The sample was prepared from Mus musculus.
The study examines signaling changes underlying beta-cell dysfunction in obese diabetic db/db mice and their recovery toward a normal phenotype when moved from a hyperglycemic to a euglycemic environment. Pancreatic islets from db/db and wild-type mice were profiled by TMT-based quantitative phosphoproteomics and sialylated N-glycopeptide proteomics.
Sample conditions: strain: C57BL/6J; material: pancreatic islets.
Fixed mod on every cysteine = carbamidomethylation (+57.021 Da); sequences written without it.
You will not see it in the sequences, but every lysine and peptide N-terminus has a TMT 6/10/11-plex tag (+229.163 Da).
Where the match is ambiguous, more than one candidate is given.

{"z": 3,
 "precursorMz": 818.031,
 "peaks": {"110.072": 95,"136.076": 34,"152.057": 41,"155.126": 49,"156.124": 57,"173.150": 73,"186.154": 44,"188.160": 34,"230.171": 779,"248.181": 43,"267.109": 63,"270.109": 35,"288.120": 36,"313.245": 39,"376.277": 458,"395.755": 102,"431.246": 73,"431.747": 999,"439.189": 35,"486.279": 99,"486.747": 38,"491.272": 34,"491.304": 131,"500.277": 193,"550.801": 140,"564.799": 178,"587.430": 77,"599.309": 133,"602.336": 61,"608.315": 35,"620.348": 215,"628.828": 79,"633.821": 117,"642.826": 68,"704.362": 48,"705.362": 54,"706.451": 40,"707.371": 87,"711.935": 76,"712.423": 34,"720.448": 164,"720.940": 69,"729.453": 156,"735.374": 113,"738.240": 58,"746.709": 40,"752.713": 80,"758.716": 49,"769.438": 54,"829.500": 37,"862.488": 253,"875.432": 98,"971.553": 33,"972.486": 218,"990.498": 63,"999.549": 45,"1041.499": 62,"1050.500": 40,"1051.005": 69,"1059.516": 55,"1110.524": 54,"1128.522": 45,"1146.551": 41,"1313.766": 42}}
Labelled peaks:
376.277 → y1
491.304 → y2
620.348 → y3
735.374 → y4
587.430 → b1
862.488 → b3
431.747 → b3^2
999.549 → b4
500.277 → b4^2
564.799 → b5^2
602.336 → y3-18
875.432 → y6-98
972.486 → y7-98
486.747 → y7-98^2
1059.516 → y8-98
729.453 → b2-18
491.272 → b4-18^2
599.309 → b6-98^2
642.826 → b7-98^2
971.553 → a4
267.109 → int. HE
110.072 → immonium H
230.171 → cleaved tag
Candidate: KCDHES[+79.9663]SPGT[+79.9663]DEDK
Confidence: likely
Also possible: KCDHESS[+79.9663]PGT[+79.9663]DEDK - long shot; KCDHES[+79.9663]S[+79.9663]PGTDEDK - long shot
Observed mass: 2451.071 Da